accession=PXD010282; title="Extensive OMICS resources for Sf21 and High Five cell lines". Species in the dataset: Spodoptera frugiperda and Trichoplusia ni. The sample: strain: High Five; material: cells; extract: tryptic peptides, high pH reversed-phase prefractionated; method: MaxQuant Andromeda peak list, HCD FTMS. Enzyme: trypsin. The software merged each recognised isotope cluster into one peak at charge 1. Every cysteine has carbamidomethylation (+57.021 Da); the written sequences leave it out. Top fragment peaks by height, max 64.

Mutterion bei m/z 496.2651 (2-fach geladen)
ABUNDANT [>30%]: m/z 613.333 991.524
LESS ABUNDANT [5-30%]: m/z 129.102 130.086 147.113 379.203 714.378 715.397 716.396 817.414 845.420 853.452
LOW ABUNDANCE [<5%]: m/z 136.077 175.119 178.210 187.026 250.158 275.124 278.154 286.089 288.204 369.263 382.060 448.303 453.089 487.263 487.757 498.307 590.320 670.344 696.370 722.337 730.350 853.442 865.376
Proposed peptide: RIVEDTMK
Certainty: 99%
Runners-up: none close
Mods: none; Theoretical neutral mass: 990.5168 Da; Mass error: -1.2 ppm; Explained intensity: 81%; Cleavages seen: 6 of 7; Observed mass: 990.516 Da; Order not fixed by the main ion series: R1-I2
Fragment annotation: [(147.11, "y1"), (278.15, "y2"), (379.20, "y3"), (722.34, "y6"), (369.26, "b3"), (498.31, "b4"), (613.33, "b5"), (714.38, "b6"), (845.42, "b7"), (129.10, "y1-18"), (130.09, "y1-17"), (817.41, "y7-18"), (696.37, "b6-18"), (487.26, "precursor-18(2+)"), (487.76, "precursor-17(2+)"), (991.52, "precursor")]